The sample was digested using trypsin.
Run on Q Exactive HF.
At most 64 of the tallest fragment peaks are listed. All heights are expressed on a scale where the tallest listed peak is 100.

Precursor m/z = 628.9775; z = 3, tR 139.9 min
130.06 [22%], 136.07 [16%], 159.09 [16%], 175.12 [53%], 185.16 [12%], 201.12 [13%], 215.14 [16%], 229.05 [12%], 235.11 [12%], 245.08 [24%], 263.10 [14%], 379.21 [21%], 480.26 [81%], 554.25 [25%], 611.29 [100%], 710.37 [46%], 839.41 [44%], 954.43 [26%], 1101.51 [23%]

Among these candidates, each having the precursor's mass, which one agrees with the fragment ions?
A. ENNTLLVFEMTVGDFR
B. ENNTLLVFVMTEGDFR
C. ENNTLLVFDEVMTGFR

Option C, ENNTLLVFDEVMTGFR. Matches among the b and y ions: 3 for A, 3 for B and 8 for C.

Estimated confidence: secure, 99%
Peak assignments: 611.29 y5, 480.26 y4, 175.12 y1, 710.37 y6, 839.41 y7, 954.43 y8, 554.25 b5-H2O, 245.08 internal-DE, 1101.51 y9, 379.21 y3, 215.14 internal-TL, 263.10 internal-FD, 235.11 internal-FD-CO